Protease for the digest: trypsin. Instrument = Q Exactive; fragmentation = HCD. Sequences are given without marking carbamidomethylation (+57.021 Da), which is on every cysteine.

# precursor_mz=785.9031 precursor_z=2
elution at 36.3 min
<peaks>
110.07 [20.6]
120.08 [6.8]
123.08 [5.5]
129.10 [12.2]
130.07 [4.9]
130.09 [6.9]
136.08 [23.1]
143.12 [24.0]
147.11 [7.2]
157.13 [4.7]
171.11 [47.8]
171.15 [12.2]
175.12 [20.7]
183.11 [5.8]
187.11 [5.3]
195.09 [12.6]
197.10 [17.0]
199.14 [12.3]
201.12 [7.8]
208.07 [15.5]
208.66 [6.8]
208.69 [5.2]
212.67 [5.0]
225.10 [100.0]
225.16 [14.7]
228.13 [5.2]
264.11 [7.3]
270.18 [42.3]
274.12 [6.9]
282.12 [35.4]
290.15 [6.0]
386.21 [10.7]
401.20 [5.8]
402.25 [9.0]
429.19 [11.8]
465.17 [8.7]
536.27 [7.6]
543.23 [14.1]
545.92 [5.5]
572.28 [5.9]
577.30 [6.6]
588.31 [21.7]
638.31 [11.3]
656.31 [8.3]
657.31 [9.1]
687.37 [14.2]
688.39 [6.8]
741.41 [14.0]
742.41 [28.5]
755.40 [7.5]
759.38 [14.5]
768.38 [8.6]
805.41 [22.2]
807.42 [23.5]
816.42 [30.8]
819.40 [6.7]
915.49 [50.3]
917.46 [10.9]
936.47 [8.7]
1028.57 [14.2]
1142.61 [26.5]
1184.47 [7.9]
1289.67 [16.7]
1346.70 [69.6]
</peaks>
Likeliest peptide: SHGFNIVEVGEQVR
P(correct): 0.99
Theoretical neutral mass: 1569.7900 Da; Precursor error: +1.1 ppm; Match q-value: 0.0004; Observed mass: 1569.792 Da; Stretches of unproven order: S1-H2, G10-E11, Q12-V13
Fragment assignments: y(1) (175.12); y(3) (402.25); y(5) (588.31); y(6) (687.37); y(7) (816.42); y(8) (915.49); y(9) (1028.57); y(10) (1142.61); y(11) (1289.67); y(12) (1346.70); b(2) (225.10); b(3) (282.12); b(4) (429.19); b(5) (543.23); b(6) (656.31); b(7) (755.40); b(3)-H2O (264.11); b(6)-H2O (638.31); a(2) (197.10); a(4) (401.20); HG internal (195.09); NI internal (228.13); immonium H (110.07); immonium F (120.08)